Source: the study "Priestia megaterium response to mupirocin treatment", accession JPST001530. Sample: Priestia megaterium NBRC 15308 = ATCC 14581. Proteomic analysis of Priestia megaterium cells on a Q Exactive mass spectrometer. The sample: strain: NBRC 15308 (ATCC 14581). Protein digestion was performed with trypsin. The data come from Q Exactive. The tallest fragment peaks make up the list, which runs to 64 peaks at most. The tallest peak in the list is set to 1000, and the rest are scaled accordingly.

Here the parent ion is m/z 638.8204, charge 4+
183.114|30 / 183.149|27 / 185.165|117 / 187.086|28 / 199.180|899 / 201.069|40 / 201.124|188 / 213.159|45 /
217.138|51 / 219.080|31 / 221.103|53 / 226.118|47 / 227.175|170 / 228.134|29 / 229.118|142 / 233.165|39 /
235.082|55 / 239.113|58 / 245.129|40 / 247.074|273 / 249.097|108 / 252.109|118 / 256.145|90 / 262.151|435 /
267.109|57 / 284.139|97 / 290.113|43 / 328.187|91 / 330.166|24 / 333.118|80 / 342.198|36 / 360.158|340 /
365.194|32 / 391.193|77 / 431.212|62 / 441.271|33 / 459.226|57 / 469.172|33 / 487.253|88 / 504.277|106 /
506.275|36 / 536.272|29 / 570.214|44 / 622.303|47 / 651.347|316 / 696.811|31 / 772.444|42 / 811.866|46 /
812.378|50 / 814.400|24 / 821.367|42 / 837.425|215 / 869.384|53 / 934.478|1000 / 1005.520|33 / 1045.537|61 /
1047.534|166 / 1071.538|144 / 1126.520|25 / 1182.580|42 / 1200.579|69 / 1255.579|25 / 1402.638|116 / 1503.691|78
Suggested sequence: LIMDLVINHTSDEHPWFLESR 99%
PTMs: none
Elemental formula: C115H174N30O34S
Mass error: -0.2 ppm
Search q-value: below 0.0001
Source protein: Alpha-glucosidase (gsj, A0A0B6ALM8)
Protein positions: 95-115
Precursor neutral mass: 2551.252 Da
Order not shown by the fragments: M3-H9, S11-D12, S20-R21
Assigned peaks:
185.165	internal LV-CO
199.180	a2
201.124	internal DL-CO
213.159	internal LV
219.080	internal MD-CO
221.103	internal HT-H2O
227.175	b2
228.134	internal IN
229.118	internal DL
239.113	internal HT
247.074	internal MD
249.097	internal EH-H2O
252.109	internal NH
256.145	internal PW-CO
262.151	y2
267.109	internal EH
284.139	internal PW
328.187	internal DLV
330.166	internal LES
360.158	internal IMD
365.194	internal INH
391.193	y3
441.271	internal DLVI
459.226	y7-NH3++
487.253	y4-NH3
504.277	y4
536.272	y8++
651.347	y5
811.866	y13-H2O++
837.425	y6
869.384	y14-NH3++
934.478	y7
1071.538	y8
1200.579	y9
1402.638	y11
1503.691	y12